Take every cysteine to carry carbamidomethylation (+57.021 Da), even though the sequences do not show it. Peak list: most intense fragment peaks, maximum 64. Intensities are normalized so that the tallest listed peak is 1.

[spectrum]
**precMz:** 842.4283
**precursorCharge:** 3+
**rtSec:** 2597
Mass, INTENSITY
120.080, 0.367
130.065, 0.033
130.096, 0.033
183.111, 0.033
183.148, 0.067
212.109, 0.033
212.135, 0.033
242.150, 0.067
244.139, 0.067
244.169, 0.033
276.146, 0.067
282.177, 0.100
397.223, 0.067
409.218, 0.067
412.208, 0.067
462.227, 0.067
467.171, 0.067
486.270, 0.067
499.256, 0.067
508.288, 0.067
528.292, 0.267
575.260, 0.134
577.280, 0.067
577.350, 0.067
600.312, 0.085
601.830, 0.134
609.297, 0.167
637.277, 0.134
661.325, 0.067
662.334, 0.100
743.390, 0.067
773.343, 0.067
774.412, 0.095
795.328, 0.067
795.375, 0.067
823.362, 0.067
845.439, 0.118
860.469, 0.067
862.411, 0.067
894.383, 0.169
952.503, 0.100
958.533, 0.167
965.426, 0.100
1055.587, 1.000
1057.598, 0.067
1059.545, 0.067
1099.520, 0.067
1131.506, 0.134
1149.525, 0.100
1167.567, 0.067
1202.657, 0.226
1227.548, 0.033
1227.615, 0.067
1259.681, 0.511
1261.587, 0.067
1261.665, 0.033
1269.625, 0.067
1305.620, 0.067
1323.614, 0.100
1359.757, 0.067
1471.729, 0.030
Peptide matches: {"TSDYGLWAATTVGFPLALQAWEK": "high"}
Modified residues: none
Molecular formula: C119H173N27O34
Monoisotopic mass: 2524.2638 Da
Precursor error: -0.3 ppm
Cleavages seen: 13 of 22
Measured neutral mass: 2524.263 Da
Identified fragments: 1055.587 -> y9; 1259.681 -> y11; 120.080 -> F immonium; 528.292 -> y9(2+); 1202.657 -> y10; 894.383 -> b8; 958.533 -> y8; 601.830 -> y10(2+); 637.277 -> b6; 845.439 -> y7; 282.177 -> int(PLA); 965.426 -> b9; 1149.525 -> b11-H2O; 1323.614 -> b13; 774.412 -> y6; 242.150 -> int(LQ); 462.227 -> y3; 467.171 -> b4; 661.325 -> y5; 823.362 -> b7; 1305.620 -> b13-H2O; 130.065 -> y2-NH3(2+)

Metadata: The sample: organism: Schwanniomyces etchellsii; strain: CECT 11406; material: yeast cells. The digestion used trypsin. Instrument | TripleTOF 6600+.